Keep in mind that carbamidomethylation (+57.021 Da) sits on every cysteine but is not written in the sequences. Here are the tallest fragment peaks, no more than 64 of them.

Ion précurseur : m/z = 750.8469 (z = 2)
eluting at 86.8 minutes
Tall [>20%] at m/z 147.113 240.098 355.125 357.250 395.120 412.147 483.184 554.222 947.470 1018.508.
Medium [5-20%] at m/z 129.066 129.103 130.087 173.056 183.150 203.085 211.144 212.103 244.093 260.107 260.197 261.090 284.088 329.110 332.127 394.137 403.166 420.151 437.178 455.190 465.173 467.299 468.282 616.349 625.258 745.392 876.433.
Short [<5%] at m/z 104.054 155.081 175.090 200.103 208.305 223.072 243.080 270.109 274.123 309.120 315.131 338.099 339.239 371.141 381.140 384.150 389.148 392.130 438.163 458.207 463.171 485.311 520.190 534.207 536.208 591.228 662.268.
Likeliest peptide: (-17.03)-QQDGAAAMEMQPLK
Confidence in the match: 0.99
Modifications: cyclisation to pyroglutamate on the N-terminus
Formula: C62H101N17O22S2
Calculated mass: 1499.6749 Da
Mass error: +2.9 ppm
Order not fixed by the main ion series: Q1-Q2
Explained peaks: 104.054: imm M, 129.066: internal-GA, 129.103: y1-H2O, 130.087: y1-NH3, 147.113: y1, 173.056: internal-DG, 175.090: internal-AM-CO, 183.150: internal-PL-CO, 200.103: internal-GAA, 203.085: internal-AM, 211.144: internal-PL, 212.103: a2, 223.072: b2-NH3, 240.098: b2, 243.080: internal-ME-H2O, 244.093: internal-QD, 260.107: internal-MQ, 260.197: y2, 261.090: internal-ME, 274.123: internal-AAM, 315.131: internal-DGAA, 332.127: internal-AME, 338.099: b3-NH3, 339.239: y3-H2O, 355.125: b3, 357.250: y3, 371.141: internal-EMQ-H2O, 384.150: a4, 389.148: internal-EMQ, 392.130: internal-MEM, 394.137: b4-H2O, 395.120: b4-NH3, 403.166: internal-AAME, 412.147: b4, 455.190: a5, 463.171: internal-AMEM, 465.173: b5-H2O, 467.299: y4-H2O, 468.282: y4-NH3, 483.184: b5, 485.311: y4, 520.190: internal-MEMQ, 536.208: b6-H2O, 554.222: b6, 616.349: y5, 625.258: b7, 745.392: y6, 876.433: y7, 947.470: y8, 1018.508: y9

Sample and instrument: The specimen is from Felis catus. Sample details: material: brain tissue; health: healthy. Digestion: trypsin. Spectra from Q Exactive HF, fragmentation method HCD.